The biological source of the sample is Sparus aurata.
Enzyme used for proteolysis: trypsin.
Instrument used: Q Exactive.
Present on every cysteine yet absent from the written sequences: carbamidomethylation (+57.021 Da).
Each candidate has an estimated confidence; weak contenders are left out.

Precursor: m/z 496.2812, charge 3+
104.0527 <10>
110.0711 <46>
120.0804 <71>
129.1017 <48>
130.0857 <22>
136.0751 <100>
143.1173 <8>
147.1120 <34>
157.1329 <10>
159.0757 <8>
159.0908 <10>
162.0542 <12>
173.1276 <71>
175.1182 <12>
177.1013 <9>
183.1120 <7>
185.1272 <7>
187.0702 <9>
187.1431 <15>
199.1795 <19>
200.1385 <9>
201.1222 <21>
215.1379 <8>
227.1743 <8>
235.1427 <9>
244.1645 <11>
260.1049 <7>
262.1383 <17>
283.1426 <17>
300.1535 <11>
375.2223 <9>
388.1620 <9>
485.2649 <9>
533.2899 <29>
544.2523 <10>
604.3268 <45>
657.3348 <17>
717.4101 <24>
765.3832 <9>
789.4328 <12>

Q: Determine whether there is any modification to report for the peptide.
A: No modification to report.

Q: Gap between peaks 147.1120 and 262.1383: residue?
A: The spacing comes out at 115.0263. That corresponds to aspartate (D), residue mass 115.0269.

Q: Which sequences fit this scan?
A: MQQVGILLAGTLDK (confidence 99%)

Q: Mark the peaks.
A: 147.1120 = y1; 262.1383 = y2; 375.2223 = y3; 533.2899 = y5; 604.3268 = y6; 717.4101 = y7; 260.1049 = b2; 388.1620 = b3; 544.2523 = b5; 657.3348 = b6; 129.1017 = y1-H2O; 130.0857 = y1-NH3; 104.0527 = imm(M)

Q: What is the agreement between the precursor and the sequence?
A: We calculate m/z 496.2814, so the error is -0.5 ppm.